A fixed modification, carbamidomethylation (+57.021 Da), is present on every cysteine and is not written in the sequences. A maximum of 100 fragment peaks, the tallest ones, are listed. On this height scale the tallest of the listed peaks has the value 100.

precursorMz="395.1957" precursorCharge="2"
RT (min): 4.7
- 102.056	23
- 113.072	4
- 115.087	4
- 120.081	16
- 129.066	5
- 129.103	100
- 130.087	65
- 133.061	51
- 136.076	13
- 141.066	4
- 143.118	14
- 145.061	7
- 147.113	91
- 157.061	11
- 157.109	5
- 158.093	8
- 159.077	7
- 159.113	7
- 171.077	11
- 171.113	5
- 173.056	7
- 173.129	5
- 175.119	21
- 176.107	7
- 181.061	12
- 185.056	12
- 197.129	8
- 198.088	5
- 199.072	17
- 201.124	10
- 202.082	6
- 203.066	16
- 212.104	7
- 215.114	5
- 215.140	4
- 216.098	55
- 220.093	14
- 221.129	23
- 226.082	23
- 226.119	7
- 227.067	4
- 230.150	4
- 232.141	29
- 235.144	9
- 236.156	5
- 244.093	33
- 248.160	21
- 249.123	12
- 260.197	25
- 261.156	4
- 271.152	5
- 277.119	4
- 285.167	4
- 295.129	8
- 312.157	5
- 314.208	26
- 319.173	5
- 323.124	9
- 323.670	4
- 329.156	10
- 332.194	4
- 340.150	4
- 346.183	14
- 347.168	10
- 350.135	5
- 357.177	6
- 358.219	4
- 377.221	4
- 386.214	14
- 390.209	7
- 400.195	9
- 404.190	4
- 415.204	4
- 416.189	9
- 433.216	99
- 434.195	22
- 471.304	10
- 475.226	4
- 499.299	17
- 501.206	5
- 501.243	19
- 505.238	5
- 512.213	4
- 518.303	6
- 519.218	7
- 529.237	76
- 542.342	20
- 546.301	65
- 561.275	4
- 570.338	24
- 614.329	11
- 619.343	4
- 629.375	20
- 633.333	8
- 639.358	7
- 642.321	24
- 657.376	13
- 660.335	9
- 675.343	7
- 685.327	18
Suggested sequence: NEISNGR
Confidence: high
Modified residues: none; Elemental formula: C30H52N12O13; Calculated mass: 788.3777 Da; Error: -1.1 ppm; Share of listed intensity explained: 27%; Bonds covered: 6 of 6; From protein: Light-harvesting complex-like protein OHP2, chloroplastic (OHP2, Q9FEC1); Residues the ladder does not order: none
Annotated peaks:
m/z 175.12: y1
m/z 232.14: y2
m/z 346.18: y3
m/z 433.22: y4
m/z 546.30: y5
m/z 675.34: y6
m/z 244.09: b2
m/z 357.18: b3
m/z 157.11: y1-18
m/z 158.09: y1-17
m/z 215.11: y2-17
m/z 329.16: y3-17
m/z 415.20: y4-18
m/z 416.19: y4-17
m/z 226.08: b2-18
m/z 227.07: b2-17
m/z 340.15: b3-17
m/z 216.10: a2
m/z 102.06: imm(E)

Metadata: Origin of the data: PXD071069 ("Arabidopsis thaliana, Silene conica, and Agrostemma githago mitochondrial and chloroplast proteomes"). The sample: organism: Arabidopsis thaliana; strain: Col-0; material: purified chloroplasts from rosette leaves; time: about 9 weeks after sowing; medium: potting mix, short day (10 h light); extract: PreOmics iST lysis, S-trap tryptic digest. Protein digestion was performed with trypsin. Note that the data were acquired on Q Exactive HF with HCD fragmentation.